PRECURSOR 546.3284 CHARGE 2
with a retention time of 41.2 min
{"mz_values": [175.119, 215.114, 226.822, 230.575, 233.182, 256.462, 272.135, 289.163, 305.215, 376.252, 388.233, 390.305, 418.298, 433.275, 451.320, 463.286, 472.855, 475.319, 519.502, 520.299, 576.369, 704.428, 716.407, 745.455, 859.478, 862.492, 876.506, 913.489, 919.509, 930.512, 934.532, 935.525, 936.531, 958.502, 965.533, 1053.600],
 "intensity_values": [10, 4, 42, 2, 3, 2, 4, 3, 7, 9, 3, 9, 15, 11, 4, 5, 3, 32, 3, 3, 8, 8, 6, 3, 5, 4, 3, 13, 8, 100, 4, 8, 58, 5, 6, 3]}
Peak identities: {"y1 +R": 175.119, "y3 +GG": 289.163, "y4 +V": 388.233, "y7 +SLQ": 716.407, "b1 +(tmtpro)-A": 376.252, "b2 +S": 463.286, "b3 +L": 576.369, "b4 +Q": 704.428, "y2-NH3": 215.114, "y3-NH3": 272.135, "cleaved tag": 305.215}
Putative IDs:
#1 (tmtpro)-ASLQVGGR (highly likely, 90%)
Mods: a TMTpro tag on the N-terminus
Chemical formula: C40[13C]7H83N13[15N]2O14
Error: +0.3 ppm
Matched intensity: 16%
Protein match: YkuD domain-containing protein (Bd1176, Q6MNR2)
Position in protein: 49-56
Taxon: Bdellovibrio bacteriovorus

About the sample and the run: The origin of the sample is Bdellovibrio bacteriovorus HD100. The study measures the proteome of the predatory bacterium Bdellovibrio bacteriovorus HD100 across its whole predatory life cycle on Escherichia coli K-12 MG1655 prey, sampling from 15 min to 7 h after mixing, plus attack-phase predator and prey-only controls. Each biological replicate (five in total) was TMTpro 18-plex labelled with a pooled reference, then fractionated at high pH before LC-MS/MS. Conditions of this sample: strain: HD100 and K-12 MG1655; material: cell pellet; genotype: wild type; medium: Ca/HEPES buffer. Proteins were proteolysed with trypsin. Measurements were performed with Orbitrap Fusion Lumos as the instrument.